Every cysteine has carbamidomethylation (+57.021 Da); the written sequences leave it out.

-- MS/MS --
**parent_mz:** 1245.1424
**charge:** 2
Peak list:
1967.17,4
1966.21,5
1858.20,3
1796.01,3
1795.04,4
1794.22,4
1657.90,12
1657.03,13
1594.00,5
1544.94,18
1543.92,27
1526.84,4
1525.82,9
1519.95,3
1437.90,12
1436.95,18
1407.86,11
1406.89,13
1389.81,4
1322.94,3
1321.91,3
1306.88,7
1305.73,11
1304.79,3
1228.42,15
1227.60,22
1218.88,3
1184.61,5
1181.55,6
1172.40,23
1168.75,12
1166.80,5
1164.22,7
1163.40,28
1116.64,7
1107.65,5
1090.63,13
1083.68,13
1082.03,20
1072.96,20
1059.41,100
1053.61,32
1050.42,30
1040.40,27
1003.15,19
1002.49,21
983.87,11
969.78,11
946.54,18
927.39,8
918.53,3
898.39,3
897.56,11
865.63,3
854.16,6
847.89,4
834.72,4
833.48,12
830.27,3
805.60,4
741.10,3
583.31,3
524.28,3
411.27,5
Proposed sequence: SAVDLPIHLHTHDTSGNGLLTYK
ID confidence: confident
PTMs: none; Theoretical neutral mass: 2488.2710 Da; Precursor mass error: -0.3 ppm; Explained intensity: 73%; Bond coverage: 17 of 22; Protein: Pyruvate carboxylase (pycA, A0A0H3JRU9); Residues: 732-754; Taxon: Staphylococcus aureus; Neutral mass: 2488.270 Da
Ions assigned:
1059.41: y19++
1053.61: y10+
1050.42: y19-H2O++
1040.40: b20++
1543.92: y14+
1172.40: b22++
1002.49: y18++
1544.94: y14+ M+1
946.54: b9+
1436.95: b13+
1406.89: y13+
1083.68: b10+
1657.03: y15+
1090.63: b21++
833.48: b8+
1437.90: b13+ M+1
1168.75: y11+
1657.90: y15+ M+1
1407.86: y13+ M+1
1305.73: y12+
983.87: b19++
897.56: y16++
1525.82: y14-H2O+
927.39: b18++
1306.88: y12+ M+1
1116.64: y20++
411.27: y3+
1184.61: b11+
1166.80: b11-H2O+
1966.21: b19+
805.60: a8+
1389.81: y13-NH3+
1795.04: y16+ M+1
1967.17: b19+ M+1
1794.22: y16+
524.28: y4+
583.31: b6+
865.63: y8+
1519.95: b14-H2O+
1321.91: b12+
1304.79: b12-NH3+

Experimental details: Taxon: Staphylococcus aureus subsp. aureus str. Newman. Sample conditions: strain: Newman; material: cells; medium: chemically defined medium without methionine; treatment: methionine addition after methionine deprivation; dose: 10 mM methionine. Enzyme used for proteolysis: trypsin. Low-resolution MS/MS; allow 0.5 m/z on fragment masses.